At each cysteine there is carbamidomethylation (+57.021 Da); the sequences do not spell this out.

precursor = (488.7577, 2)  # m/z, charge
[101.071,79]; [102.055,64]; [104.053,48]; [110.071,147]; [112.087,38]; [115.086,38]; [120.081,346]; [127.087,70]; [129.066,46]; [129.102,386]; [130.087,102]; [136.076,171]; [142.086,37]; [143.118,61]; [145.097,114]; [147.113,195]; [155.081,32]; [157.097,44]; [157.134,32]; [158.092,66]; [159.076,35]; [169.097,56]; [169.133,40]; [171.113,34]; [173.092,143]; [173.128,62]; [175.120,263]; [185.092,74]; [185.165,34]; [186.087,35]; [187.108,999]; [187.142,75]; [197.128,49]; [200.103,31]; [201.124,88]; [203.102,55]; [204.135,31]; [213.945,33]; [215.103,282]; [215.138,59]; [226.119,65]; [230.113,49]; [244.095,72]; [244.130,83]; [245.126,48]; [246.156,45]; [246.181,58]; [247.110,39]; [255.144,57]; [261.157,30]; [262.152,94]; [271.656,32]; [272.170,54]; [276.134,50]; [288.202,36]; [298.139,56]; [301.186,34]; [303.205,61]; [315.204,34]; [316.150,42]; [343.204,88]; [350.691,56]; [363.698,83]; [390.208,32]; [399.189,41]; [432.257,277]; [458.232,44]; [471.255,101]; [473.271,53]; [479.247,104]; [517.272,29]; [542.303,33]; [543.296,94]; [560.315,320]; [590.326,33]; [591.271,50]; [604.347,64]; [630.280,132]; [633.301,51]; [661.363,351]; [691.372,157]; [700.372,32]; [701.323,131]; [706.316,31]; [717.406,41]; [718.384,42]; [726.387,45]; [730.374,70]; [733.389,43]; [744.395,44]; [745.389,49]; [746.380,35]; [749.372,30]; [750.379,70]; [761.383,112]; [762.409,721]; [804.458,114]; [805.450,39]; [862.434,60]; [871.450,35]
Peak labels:
175.120  y1 +R
262.152  y2 +S
432.257  y4 +GL
560.315  y5 +Q
661.363  y6 +T
762.409  y7 +T
215.103  b2 +DV
316.150  b3 +T
158.092  y1-17
245.126  y2-17
542.303  y5-18
271.656  y5-18(2+)
744.395  y7-18
745.389  y7-17
298.139  b3-18
399.189  b4-18
187.108  a2
101.071  imm. Q
112.087  imm. R-17
Top hit: DVTTQGLSR (prob. 0.99)
Modifications: none
Monoisotopic mass: 975.4985 Da
Error: +2.4 ppm
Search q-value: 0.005
Order not shown by the fragments: D1-V2, G6-L7

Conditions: Taxonomy: Dreissena rostriformis bugensis. Conditions of this sample: material: digestive gland. The protease used was trypsin. Measured on Q Exactive HF-X.